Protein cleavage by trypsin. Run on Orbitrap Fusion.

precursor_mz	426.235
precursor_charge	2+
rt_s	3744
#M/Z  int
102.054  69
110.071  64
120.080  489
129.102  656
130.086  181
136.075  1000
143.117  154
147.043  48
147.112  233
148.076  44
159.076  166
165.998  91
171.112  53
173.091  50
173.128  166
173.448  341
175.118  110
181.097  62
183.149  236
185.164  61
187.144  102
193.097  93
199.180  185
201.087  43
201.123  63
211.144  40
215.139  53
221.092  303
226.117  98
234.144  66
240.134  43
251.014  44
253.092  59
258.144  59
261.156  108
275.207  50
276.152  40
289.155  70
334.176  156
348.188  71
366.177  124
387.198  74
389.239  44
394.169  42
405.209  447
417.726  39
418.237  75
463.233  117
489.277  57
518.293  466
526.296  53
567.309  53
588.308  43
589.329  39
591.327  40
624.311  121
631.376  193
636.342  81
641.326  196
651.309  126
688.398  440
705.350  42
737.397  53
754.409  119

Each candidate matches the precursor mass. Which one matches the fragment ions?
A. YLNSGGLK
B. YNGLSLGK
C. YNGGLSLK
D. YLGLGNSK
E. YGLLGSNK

Final answer: E, YGLLGSNK. b and y ions matched: 3 for A, 3 for B, 3 for C, 8 for D and 10 for E.

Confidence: almost certain, 99%
Interpreted peaks:
ion	m/z
y1-H2O	129.102
y1-NH3	130.086
imm. Y	136.075
int GL-CO	143.117
y1	147.112
int GL	171.112
a2	193.097
b2	221.092
int LGS-H2O	240.134
int LGS	258.144
y2	261.156
b3	334.176
y3	348.188
y4-H2O	387.198
y4	405.209
y5	518.293
y6	631.376
y7	688.398
b7	705.350